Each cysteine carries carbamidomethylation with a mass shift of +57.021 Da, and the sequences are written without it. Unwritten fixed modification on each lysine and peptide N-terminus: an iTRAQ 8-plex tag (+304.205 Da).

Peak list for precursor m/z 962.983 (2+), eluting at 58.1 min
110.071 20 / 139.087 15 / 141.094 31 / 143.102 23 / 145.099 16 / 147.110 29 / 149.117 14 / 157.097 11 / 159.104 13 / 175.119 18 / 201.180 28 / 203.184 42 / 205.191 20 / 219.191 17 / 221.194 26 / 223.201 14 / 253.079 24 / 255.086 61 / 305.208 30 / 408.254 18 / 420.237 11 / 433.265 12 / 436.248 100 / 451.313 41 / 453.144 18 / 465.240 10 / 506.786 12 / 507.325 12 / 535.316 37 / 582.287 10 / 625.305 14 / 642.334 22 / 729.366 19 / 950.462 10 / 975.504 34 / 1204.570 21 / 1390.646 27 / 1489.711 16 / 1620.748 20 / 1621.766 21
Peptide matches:
- MVWGGDFVSPGQQGR: 99%
Formula: C78[13C]7H129N24[15N]O24S
Monoisotopic mass: 1923.9568 Da
Intensity explained: 37%
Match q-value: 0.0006
Measured neutral mass: 1923.951 Da
Stretches of unproven order: G4-D6, F7-V8, P10-G14
Explained peaks: y1 (175.12); y6 (642.33); y7 (729.37); y9 (975.50); y12 (1204.57); y13 (1390.65); y14 (1489.71); b1 (436.25); b2 (535.32); b6 (950.46); y6-NH3 (625.31); a1 (408.25); a2 (507.33)

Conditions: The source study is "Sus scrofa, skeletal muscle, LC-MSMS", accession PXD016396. This sample is of Sus scrofa domesticus origin. Recorded for this sample: run type: fraction series; strain: Duroc x Landrace x Large White crossbred; material: longissimus dorsi skeletal muscle; multiplexed diets: control (1.31% lysine), lysine deficiency (0.83% lysine), lysine rescue, pooled reference; fraction: 8. Protease: trypsin. Acquisition: HCD on Orbitrap Fusion.